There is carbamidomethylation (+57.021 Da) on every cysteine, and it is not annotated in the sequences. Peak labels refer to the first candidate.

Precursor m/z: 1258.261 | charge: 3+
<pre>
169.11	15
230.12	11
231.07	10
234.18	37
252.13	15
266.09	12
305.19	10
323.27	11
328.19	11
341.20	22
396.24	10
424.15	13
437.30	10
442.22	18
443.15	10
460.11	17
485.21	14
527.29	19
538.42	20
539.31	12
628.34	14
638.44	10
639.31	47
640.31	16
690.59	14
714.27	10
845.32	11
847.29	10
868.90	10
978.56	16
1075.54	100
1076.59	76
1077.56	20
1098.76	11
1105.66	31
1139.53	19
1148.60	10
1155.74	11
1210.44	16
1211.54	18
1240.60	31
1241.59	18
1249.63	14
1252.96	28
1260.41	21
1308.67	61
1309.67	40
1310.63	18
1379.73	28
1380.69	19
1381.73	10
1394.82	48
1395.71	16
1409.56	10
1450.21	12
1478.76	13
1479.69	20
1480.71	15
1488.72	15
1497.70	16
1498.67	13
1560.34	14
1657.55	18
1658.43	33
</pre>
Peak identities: nothing assigned
Peptide: not identified

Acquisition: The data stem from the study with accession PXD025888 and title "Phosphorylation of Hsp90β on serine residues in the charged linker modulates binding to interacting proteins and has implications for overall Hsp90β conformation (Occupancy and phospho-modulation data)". Taxon: Homo sapiens. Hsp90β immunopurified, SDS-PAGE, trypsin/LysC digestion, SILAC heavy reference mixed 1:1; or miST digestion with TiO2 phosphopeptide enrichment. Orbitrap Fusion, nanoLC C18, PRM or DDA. Tandem mass spectra were obtained on Orbitrap Fusion. The fragment scans are low resolution (about ±0.5 m/z).